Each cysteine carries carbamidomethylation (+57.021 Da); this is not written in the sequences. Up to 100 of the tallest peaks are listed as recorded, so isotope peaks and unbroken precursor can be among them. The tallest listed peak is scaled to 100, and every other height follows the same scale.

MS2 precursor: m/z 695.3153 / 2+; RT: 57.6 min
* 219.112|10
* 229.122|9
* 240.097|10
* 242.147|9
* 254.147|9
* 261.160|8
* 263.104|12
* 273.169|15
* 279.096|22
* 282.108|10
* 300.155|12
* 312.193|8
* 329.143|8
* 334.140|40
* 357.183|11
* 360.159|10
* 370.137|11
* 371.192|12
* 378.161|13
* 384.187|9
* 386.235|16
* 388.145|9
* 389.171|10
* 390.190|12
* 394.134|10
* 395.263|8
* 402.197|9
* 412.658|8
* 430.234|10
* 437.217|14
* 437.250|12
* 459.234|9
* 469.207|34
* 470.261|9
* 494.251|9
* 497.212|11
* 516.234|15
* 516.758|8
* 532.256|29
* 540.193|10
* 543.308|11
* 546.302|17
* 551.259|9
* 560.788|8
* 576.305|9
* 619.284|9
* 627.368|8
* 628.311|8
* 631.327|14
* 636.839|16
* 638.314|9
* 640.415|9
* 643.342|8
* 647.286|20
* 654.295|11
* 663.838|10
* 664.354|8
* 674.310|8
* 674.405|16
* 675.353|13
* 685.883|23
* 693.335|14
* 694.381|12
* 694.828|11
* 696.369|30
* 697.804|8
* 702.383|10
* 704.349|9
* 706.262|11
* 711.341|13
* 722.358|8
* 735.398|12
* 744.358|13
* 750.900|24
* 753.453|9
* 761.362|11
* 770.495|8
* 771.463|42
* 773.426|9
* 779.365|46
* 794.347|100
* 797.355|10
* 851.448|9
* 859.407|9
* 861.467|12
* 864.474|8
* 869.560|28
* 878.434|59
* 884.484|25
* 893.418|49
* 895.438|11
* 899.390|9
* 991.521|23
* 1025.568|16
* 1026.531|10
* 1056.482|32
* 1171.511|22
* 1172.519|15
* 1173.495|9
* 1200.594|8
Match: AFDYVFDMEPR [0.90]
Modifications: none | Intensity explained: 22% | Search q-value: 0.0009 | Neutral mass: 1388.616 Da | Specificity: one end was not made by the enzyme
What each peak is:
b2: 219.112
b3: 334.140
y3-NH3: 384.187
y4: 532.256
y5: 647.286
y6: 794.347
y7: 893.418
y8: 1056.482
y9: 1171.511
y9 isotope: 1172.519

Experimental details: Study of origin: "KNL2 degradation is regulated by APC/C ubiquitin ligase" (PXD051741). Organism(s): Arabidopsis thaliana. Protease for the digest: trypsin. Which instrument? maXis.